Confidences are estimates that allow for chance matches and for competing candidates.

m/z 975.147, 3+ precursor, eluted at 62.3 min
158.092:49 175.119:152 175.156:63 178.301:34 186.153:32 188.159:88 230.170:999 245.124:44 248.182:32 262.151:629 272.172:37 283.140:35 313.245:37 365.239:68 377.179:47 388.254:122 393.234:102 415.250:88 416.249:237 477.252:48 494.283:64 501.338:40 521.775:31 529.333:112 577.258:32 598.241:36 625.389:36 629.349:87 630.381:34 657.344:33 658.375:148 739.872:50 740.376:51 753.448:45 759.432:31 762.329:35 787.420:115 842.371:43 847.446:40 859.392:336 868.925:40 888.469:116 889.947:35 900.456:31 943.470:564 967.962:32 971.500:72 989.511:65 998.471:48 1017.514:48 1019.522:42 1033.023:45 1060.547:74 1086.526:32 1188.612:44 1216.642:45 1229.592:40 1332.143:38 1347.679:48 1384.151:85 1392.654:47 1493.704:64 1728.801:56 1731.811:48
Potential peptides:
- (tmt)-WIEETTAQQEMMK(tmt)PGQAEDSR - very high, 99%
Mods: a TMT 6/10/11-plex tag on the N-terminus and a TMT 6/10/11-plex tag on K13 | Theoretical neutral mass: 2922.4257 Da | Cleavages seen: 17 of 20 | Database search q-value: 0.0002
Peak labels:
158.092,y1-17
175.119,y1
230.170,tag ion
245.124,y2-17
262.151,y2
283.140,int(PGQ)
377.179,y3
388.254,a1
416.249,b1
501.338,a2
529.333,b2
577.258,y5
630.381,a3
658.375,b3
739.872,y11^2
740.376,y11^2+i
762.329,y7
787.420,b4
842.371,y8-17
859.392,y8
888.469,b5
967.962,y15^2
971.500,b6-18
989.511,b6
1033.023,b13^2
1060.547,b7
1188.612,b8
1216.642,y9
1347.679,y10

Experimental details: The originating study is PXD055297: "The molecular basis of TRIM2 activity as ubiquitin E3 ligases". Species listed for the study: Homo sapiens and Mus musculus. Sample details: method: TMT isobaric labelling, high pH reversed-phase fractionation, nanoLC-MS/MS DDA; fraction: fraction 10. Digestion protease: trypsin. The fragmentation method was HCD.